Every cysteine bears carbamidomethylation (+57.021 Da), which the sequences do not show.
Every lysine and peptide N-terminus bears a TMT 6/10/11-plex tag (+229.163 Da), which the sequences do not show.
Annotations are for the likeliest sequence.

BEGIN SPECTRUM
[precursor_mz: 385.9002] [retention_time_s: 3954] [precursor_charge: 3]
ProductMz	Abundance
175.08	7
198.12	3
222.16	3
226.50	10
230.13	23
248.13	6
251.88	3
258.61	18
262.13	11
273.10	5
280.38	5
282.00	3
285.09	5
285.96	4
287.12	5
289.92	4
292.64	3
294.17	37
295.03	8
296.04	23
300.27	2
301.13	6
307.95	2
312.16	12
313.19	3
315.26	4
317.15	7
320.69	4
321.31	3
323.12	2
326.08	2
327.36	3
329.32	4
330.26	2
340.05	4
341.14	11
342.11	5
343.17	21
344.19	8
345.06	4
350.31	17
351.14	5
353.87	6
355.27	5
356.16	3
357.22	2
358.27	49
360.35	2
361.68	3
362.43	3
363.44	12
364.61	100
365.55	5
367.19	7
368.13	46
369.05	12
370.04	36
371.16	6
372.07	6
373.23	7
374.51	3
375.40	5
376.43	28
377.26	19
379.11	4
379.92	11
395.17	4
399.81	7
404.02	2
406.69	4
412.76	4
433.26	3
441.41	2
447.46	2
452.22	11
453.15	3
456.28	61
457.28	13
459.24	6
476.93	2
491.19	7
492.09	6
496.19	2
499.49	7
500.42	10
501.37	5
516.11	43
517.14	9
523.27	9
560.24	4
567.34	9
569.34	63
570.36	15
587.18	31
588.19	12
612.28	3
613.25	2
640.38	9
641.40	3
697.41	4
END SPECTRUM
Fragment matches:
175.08  y1
312.16  y2
230.13  y3++
516.11  y4
258.61  y4++
587.18  y5
294.17  y5++
343.17  b1
456.28  b2
569.34  b3
640.38  b4
697.41  b5
379.92  parent-H2O+++
457.28  b2 13C
517.14  y4 13C
570.36  b3 13C
588.19  y5 13C
641.40  b4 13C
Suggested sequence: LLLAGM[Oxidation]HR
Estimated confidence: confident, 99%
PTMs: oxidation on M6 | Calculated monoisotopic mass: 1154.6797 Da | Intensity explained: 36% | Cleavages seen: 7 of 7 | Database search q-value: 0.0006 | Neutral mass: 1154.679 Da

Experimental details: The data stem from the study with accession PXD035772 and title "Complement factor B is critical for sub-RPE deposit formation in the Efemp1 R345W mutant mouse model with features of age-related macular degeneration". The analysed material came from Mus musculus. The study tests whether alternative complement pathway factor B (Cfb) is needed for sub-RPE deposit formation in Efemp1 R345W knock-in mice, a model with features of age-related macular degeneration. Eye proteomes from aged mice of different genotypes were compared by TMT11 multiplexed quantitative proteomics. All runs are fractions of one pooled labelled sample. Proteins were cut into peptides with trypsin. For these measurements the instrument was Orbitrap Fusion Lumos and fragmentation was done by CID. Fragments were measured at unit resolution, so match them within 0.5 m/z.